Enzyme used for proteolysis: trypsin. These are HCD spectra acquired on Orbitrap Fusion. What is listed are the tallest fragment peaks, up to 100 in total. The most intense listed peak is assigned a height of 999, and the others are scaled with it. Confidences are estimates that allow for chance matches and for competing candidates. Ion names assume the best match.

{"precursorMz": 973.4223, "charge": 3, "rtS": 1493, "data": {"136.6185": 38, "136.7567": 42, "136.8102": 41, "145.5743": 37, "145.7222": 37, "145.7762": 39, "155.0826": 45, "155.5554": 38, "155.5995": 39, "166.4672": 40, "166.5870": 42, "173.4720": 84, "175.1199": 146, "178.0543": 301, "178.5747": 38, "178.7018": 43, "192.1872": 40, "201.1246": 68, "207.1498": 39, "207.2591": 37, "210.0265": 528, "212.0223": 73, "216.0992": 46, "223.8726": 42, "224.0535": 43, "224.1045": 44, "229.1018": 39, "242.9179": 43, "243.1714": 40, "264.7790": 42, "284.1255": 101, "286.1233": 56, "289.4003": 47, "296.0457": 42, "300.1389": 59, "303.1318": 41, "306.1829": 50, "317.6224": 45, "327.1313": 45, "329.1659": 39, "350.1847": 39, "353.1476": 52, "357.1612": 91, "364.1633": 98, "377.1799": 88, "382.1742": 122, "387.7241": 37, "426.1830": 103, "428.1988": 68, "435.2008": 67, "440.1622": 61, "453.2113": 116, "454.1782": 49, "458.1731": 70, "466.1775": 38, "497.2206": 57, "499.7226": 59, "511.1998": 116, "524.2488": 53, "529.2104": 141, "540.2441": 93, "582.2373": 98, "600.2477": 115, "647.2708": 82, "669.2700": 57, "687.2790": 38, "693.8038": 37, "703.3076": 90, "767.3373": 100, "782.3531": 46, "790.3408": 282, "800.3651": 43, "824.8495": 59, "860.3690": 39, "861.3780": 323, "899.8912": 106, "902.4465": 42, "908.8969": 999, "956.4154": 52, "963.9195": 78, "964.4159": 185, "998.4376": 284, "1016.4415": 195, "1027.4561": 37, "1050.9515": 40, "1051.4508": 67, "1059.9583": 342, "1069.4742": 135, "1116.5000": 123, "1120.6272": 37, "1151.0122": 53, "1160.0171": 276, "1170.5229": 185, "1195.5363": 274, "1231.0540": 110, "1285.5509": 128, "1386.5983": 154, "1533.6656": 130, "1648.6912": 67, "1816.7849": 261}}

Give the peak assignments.
175.1199 (y1), 377.1799 (y3), 540.2441 (y4), 703.3076 (y5), 790.3408 (y6), 861.3780 (y7), 998.4376 (y8), 499.7226 (y8^2), 1069.4742 (y9), 1170.5229 (y10), 1285.5509 (y11), 1386.5983 (y12), 693.8038 (y12^2), 1533.6656 (y13), 767.3373 (y13^2), 1648.6912 (y14), 824.8495 (y14^2), 860.3690 (y15^2), 1816.7849 (y16), 908.8969 (y16^2), 1016.4415 (y18^2), 1059.9583 (y19^2), 1116.5000 (y20^2), 1160.0171 (y21^2), 1195.5363 (y22^2), 1231.0540 (y23^2), 327.1313 (b4), 458.1731 (b5), 529.2104 (b6), 600.2477 (b7), 687.2790 (b8), 800.3651 (b9), 899.8912 (y16-H2O^2), 963.9195 (y17-H2O^2), 964.4159 (y17-NH3^2), 1050.9515 (y19-H2O^2), 1151.0122 (y21-H2O^2), 440.1622 (b5-H2O), 511.1998 (b6-H2O), 582.2373 (b7-H2O), 669.2700 (b8-H2O), 782.3531 (b9-H2O), 956.4154 (b11-H2O), 155.0826 (internal GP), 201.1246 (internal SL), 216.0992 (internal SQ), 229.1018 (internal PM), 284.1255 (internal PAD), 286.1233 (internal GPM), 300.1389 (internal PMA), 303.1318 (internal SSQ), 357.1612 (internal GPMA), 647.2708 (internal PADFTD), 1051.4508 (y19-H2O^2 isotope)

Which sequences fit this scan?
GDGPMAASLSSQPADFTDTAHASYYSDR
Confidence: 0.99

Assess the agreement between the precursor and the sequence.
Compared with the calculated m/z (973.4226), the error amounts to -0.3 ppm.

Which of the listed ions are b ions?
b4, b5, b6, b7, b8 and b9.

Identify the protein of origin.
Cytochrome c domain-containing protein (KsCSTR_31800, A0A6G7GTE2, Kuenenia stuttgartiensis), residues 116 to 143.